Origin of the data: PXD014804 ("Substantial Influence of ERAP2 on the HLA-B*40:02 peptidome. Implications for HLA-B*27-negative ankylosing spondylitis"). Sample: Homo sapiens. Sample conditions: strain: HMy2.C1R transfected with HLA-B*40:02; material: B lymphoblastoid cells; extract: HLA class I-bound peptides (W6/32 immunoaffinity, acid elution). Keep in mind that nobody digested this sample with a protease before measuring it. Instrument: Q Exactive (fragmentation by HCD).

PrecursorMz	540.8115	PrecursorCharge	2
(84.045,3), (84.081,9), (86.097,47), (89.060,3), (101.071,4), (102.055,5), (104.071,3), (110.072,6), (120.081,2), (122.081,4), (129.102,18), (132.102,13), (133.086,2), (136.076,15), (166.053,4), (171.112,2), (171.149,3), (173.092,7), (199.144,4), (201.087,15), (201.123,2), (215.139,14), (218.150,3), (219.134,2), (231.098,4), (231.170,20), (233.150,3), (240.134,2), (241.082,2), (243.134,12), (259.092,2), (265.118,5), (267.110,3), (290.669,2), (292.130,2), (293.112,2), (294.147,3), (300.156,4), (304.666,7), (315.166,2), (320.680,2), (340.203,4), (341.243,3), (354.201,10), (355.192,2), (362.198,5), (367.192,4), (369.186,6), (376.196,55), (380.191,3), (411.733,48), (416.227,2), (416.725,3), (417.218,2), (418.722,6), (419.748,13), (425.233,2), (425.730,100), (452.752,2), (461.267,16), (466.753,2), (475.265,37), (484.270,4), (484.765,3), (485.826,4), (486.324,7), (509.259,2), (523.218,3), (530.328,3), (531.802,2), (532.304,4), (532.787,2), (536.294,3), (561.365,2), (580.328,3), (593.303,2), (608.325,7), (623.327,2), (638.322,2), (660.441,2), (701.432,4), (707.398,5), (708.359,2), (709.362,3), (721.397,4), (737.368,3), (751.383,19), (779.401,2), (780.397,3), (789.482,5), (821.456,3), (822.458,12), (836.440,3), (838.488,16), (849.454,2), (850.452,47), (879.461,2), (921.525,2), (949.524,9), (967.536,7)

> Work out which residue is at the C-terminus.
Leucine or isoleucine, symbol L/I.

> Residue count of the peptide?
9 amino acid residues.

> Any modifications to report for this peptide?
No, there is none to report.

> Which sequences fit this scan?
1) IEHRSQVVL (prob. 99%)

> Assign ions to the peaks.
  84.045 E-H2O immonium
  86.097 L/I immonium
  101.071 Q immonium
  102.055 E immonium
  110.072 H immonium
  132.102 y1
  171.149 int. VV-CO
  199.144 int. VV
  215.139 a2
  231.170 y2
  243.134 b2
  267.110 int. EH
  315.166 int. SQV
  367.192 b6-H2O++
  376.196 b6++
  380.191 b3
  416.725 b7-H2O++
  417.218 b7-NH3++
  419.748 y7++
  425.730 b7++
  466.753 b8-NH3++
  475.265 b8++
  484.270 y8++
  509.259 int. HRSQ
  531.802 parent-H2O++
  532.304 parent-NH3++
  536.294 b4
  623.327 b5
  701.432 y6
  751.383 b6
  821.456 y7-NH3
  822.458 a7
  838.488 y7
  850.452 b7
  921.525 a8
  949.524 b8
  967.536 y8

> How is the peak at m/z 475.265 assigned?
The peak at m/z 475.265 is the ion b8++, which here means the first 8 residues (IEHRSQVV), charge 2+.

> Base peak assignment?
It is b7++ at m/z 425.730: the first 7 residues (IEHRSQV), charge 2+.